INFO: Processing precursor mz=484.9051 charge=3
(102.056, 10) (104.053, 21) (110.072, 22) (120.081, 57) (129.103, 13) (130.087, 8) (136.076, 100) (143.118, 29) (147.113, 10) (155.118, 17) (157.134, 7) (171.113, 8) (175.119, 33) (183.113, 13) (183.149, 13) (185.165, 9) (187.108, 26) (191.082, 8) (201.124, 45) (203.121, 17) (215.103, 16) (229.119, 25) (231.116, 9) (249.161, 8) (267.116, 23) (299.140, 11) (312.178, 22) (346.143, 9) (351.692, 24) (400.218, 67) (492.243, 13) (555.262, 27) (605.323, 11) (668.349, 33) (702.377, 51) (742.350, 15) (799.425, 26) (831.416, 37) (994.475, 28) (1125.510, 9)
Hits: {"LDVMYYLNEHR": "99%"}
Backbone bonds with an ion: 8 of 10
Observed mass: 1451.693 Da
Order not fixed by the main ion series: L1-D2, N8-E9
Peak assignments: 175.119 y1, 312.178 y2, 555.262 y4, 668.349 y5, 831.416 y6, 994.475 y7, 1125.510 y8, 229.119 b2, 201.124 a2, 187.108 int(DV-CO), 203.121 int(VM-CO), 215.103 int(DV), 231.116 int(VM), 346.143 int(DVM), 102.056 E immonium, 104.053 M immonium, 110.072 H immonium, 136.076 Y immonium
Looks chimeric with: GLPPLWMR/2 at m/z 485.27, with 171.113 b2, 492.243 y3, 605.323 y4, 702.377 y5, 799.425 y6

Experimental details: For digestion, trypsin was used. Acquired with HCD fragmentation.